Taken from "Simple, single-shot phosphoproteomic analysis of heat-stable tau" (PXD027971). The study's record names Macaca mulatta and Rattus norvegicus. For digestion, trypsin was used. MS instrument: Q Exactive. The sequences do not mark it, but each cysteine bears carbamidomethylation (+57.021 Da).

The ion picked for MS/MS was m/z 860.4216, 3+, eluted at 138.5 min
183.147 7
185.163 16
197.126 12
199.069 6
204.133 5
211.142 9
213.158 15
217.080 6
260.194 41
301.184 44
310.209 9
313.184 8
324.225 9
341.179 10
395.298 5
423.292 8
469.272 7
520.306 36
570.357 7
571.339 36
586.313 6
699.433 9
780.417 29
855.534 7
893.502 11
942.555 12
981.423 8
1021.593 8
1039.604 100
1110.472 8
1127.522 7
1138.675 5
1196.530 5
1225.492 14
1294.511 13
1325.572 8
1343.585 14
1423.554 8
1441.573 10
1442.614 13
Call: VPLLFS[+79.9663]DEEDSEVPSGVKPVDLK
Conf.: 85%
Also possible: VPLLFSDEEDS[+79.9663]EVPSGVKPVDLK, 10%
Same sequence; the site is what is uncertain.
Elemental formula: C112H180N25O42P
Monoisotopic mass: 2578.2455 Da
Precursor error: -1.0 ppm
Intensity explained: 72%
Cleavages seen: 13 of 22
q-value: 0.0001
Neutral mass: 2578.243 Da
Fragment annotation, assuming the first: 183.15 int PL-CO, 197.13 b2, 199.07 int SE-H2O, 211.14 int PL, 217.08 int SE, 260.19 y2, 310.21 b3, 324.23 int PLL, 341.18 int VPSG, 395.30 a4, 423.29 b4, 469.27 int PSGVK, 520.31 y10²⁺, 570.36 b5, 571.34 y5, 699.43 y6, 942.56 y9, 981.42 b8, 1021.59 y10-H2O, 1039.60 y10, 1110.47 b9, 1127.52 b10-H3PO4, 1138.68 y11, 1225.49 b10, 1294.51 b11-H2O, 1343.59 b12-H3PO4, 1423.55 b12-H2O, 1441.57 b12